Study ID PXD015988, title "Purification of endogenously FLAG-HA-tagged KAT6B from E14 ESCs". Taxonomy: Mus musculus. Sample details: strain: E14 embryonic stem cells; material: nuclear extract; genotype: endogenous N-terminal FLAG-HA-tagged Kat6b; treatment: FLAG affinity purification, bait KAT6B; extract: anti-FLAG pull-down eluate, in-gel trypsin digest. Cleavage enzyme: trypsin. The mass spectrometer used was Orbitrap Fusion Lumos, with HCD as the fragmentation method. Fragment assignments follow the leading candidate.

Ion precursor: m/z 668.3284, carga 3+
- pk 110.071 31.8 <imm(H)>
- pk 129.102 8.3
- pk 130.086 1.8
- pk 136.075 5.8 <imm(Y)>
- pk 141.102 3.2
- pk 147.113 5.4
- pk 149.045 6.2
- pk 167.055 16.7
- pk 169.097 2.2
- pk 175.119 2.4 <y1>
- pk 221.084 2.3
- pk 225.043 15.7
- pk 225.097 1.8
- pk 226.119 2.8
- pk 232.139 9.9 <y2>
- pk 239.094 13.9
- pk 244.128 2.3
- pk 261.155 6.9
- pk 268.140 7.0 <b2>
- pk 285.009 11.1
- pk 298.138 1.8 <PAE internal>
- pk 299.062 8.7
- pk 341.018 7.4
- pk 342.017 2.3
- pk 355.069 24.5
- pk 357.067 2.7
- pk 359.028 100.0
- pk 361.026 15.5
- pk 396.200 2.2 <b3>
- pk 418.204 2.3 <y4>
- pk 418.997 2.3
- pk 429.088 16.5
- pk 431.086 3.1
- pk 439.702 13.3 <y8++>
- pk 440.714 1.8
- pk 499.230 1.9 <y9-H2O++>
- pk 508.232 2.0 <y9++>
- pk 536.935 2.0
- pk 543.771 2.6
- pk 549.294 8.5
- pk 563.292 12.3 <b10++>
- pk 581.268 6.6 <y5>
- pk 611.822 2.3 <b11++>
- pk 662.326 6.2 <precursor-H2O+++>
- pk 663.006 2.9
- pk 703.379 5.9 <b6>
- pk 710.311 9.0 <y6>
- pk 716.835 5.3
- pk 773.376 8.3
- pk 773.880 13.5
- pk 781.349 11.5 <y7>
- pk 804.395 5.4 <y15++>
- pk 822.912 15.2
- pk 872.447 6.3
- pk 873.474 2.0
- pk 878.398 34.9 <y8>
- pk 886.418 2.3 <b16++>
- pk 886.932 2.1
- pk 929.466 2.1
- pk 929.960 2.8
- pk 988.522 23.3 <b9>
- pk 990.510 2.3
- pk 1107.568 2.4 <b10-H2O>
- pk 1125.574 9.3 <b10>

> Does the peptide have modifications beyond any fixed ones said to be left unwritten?
Yes, it is modified: cyclisation to pyroglutamate on the N-terminus.

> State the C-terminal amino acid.
That is arginine (R).

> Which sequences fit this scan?
(pyro)-QRQPPLLGDHPAEYGEGR
Reliability: confident